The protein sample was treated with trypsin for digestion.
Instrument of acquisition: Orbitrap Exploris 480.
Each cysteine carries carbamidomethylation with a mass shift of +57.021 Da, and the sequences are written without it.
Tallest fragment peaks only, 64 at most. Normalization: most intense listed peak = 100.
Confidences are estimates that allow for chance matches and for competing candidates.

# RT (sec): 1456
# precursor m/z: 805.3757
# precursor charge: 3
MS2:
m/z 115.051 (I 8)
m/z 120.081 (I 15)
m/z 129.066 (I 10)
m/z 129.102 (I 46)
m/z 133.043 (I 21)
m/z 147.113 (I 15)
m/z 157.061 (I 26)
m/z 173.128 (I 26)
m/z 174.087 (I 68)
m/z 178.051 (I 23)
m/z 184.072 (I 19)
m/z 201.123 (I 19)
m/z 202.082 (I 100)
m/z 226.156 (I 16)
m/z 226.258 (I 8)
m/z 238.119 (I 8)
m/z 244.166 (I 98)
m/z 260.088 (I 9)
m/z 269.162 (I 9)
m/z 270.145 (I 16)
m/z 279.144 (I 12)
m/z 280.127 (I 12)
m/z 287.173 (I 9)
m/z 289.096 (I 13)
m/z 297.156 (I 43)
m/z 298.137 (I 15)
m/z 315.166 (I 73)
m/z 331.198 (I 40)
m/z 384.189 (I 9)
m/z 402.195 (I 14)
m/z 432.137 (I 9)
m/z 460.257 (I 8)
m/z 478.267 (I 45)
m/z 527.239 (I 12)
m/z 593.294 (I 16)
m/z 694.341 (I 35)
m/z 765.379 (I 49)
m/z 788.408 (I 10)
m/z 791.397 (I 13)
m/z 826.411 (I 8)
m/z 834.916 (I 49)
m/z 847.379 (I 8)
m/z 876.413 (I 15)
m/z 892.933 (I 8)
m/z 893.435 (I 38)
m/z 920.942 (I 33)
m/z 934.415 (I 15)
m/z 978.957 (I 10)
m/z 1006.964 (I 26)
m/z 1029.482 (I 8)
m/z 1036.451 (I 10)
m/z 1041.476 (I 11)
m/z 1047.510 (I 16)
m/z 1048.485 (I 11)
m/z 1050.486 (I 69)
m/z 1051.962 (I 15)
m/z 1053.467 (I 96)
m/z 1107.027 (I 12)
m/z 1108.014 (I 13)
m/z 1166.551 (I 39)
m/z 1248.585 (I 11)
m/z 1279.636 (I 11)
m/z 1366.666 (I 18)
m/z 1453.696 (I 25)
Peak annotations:
  147.11 y1 +K
  244.17 y2 +P
  331.20 y3 +S
  478.27 y4 +F
  593.29 y5 +D
  694.34 y6 +T
  765.38 y7 +A
  893.44 y8 +Q
  1053.47 y9 +C
  527.24 y9^2
  1166.55 y10 +I
  1279.64 y11 +L
  1366.67 y12 +S
  1453.70 y13 +S
  791.40 y14^2 +K
  834.92 y15^2 +S
  920.94 y17^2 +GN[Deamidated]
  1006.96 y19^2 +GD
  1050.49 y20^2 +S
  1107.03 y21^2 +L
  202.08 b2 +NS
  315.17 b3 +L
  402.20 b4 +S
  129.10 y1-18
  226.16 y2-18
  460.26 y4-18
  876.41 y8-17
  826.41 y15-17^2
  1041.48 y20-18^2
  184.07 b2-18
  297.16 b3-18
  298.14 b3-17
  384.19 b4-18
  174.09 a2
  287.17 a3
  173.13 internal-SL-28
  201.12 internal-SL
  260.09 internal-SGD
  289.10 internal-CQ
  120.08 F immonium
  133.04 C(cam) immonium
Peptide matches:
#1 NSLSGDGN[Deamidated]SKSSLICQATDFSPK (prob. 0.98)
PTMs: deamidation on N8; Molecular formula: C99H160N28O40S; Calculated monoisotopic mass: 2413.1067 Da; Intensity explained: 82%; Bonds covered: 19 of 22; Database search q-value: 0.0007; Neutral mass: 2413.105 Da; Order not fixed by the main ion series: N1-S2, G5-D6, G7-N8